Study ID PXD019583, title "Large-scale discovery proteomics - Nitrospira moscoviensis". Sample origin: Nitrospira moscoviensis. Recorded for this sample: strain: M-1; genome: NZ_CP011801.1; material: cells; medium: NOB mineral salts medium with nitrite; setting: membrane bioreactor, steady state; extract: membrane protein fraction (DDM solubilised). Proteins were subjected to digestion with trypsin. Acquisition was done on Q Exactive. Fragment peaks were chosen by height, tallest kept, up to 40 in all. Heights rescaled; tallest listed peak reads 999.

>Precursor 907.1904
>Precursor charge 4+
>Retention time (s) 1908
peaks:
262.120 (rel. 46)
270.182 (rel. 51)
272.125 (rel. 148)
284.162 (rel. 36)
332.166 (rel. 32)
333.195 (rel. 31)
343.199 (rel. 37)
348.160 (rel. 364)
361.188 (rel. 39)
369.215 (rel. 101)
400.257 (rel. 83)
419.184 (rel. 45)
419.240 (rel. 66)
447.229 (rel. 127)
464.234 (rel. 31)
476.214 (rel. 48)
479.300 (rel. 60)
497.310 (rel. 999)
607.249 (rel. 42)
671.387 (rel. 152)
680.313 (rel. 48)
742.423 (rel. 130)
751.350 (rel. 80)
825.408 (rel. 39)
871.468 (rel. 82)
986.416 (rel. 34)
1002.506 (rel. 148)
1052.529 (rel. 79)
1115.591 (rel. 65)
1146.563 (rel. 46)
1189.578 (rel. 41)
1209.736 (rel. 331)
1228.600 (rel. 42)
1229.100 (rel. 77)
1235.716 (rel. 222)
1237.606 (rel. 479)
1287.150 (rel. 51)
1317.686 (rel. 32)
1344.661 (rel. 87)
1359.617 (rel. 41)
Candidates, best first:
#1 SM(+15.99)LVMGFGVDVPTGDTNERDSTGKIMEAPTQLGR	85%
Modified residues: oxidation on M2
Chemical formula: C151H249N43O54S3
Calculated mass: 3624.7222 Da
Error: +2.8 ppm
Cleavages seen: 11 of 33
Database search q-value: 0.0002
Source protein: Transporter (NITMOv2_1616, A0A0K2GAS0)
Taxon: Nitrospira moscoviensis
Neutral mass: 3624.732 Da
Ion assignments: 671.387 [y6], 742.423 [y7], 871.468 [y8], 1002.506 [y9], 1115.591 [y10], 1052.529 [y19^2], 1237.606 [y23^2], 825.408 [y23^3], 1287.150 [y24^2], 1344.661 [y25^2], 348.160 [b3], 447.229 [b4], 1228.600 [y23-H2O^2], 1229.100 [y23-NH3^2], 284.162 [b3-CH4SO], 262.120 [internal-GFG], 272.125 [internal-GVD], 343.199 [internal-TQL], 361.188 [internal-GFGV], 400.257 [internal-TGKI]